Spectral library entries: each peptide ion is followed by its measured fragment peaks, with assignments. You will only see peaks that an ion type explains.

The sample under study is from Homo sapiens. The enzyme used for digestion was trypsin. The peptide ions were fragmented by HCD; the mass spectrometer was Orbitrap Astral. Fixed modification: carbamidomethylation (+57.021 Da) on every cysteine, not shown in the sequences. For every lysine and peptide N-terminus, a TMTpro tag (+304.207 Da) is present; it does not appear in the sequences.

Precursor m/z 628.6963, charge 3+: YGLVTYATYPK
ion 136.075: 100 (imm Y)
ion 173.092: 4 (AT internal)
ion 237.123: 15 (TY-CO internal)
ion 265.117: 8 (TY internal)
ion 274.689: 19 (y2^2)
ion 305.213: 15 (cleaved tag)
ion 318.145: 13 (TYA-H2O internal)
ion 336.154: 5 (TYA internal)
ion 451.319: 26 (y1)
ion 468.278: 11 (b1)
ion 525.298: 12 (b2)
ion 548.372: 100 (y2)
ion 610.389: 4 (a3)
ion 638.382: 45 (b3)
ion 709.455: 4 (a4)
ion 711.431: 7 (y3)
ion 737.449: 42 (b4)
ion 794.470: 7 (y4-H2O)
ion 820.486: 28 (b5-H2O)
ion 838.497: 30 (b5)
ion 1155.635: 10 (b8-H2O)
Conf.: 99%

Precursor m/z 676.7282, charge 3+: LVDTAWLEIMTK
ion 159.092: 100 (imm W)
ion 215.138: 5 (LE-CO internal)
ion 243.133: 13 (LE internal)
ion 305.215: 14 (cleaved tag)
ion 342.209: 5 (y3^2)
ion 418.297: 26 (b1)
ion 429.214: 7 (WLE internal)
ion 451.319: 49 (y1)
ion 517.367: 16 (b2)
ion 552.367: 47 (y2)
ion 632.397: 17 (b3)
ion 665.393: 6 (y3-H2O)
ion 671.047: 7 (prec-NH3^3)
ion 683.409: 35 (y3)
ion 733.440: 11 (b4)
ion 776.477: 5 (a5)
ion 786.474: 9 (b5-H2O)
ion 796.490: 15 (y4)
ion 804.477: 94 (b5)
ion 990.556: 21 (b6)
ion 1232.678: 11 (b8)
Conf.: 99%

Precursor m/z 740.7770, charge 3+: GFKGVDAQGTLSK
ion 451.321: 62 (y1)
ion 499.814: 55 (b4^2)
ion 538.360: 55 (y2)
ion 606.862: 100 (b6^2)
ion 642.382: 30 (b7^2)
ion 697.901: 50 (b8-NH3^2)
ion 734.933: 76 (b9^2)
ion 752.483: 40 (y4)
ion 809.500: 31 (y5)
ion 1008.596: 62 (y7)
ion 1212.712: 62 (b6)
ion 1261.682: 35 (y10-H2O)
Conf.: 99%

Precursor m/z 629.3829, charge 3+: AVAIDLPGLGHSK
ion 110.071: 28 (imm H)
ion 338.207: 19 (y3^2)
ion 451.320: 54 (y1)
ion 475.317: 27 (b2)
ion 500.300: 26 (y7^2)
ion 538.351: 53 (y2)
ion 546.361: 21 (b3)
ion 547.833: 15 (y8-H2O^2)
ion 659.443: 14 (b4)
ion 675.407: 21 (y3)
ion 732.428: 49 (y4)
ion 774.469: 100 (b5)
ion 887.557: 36 (b6)
Conf.: 98%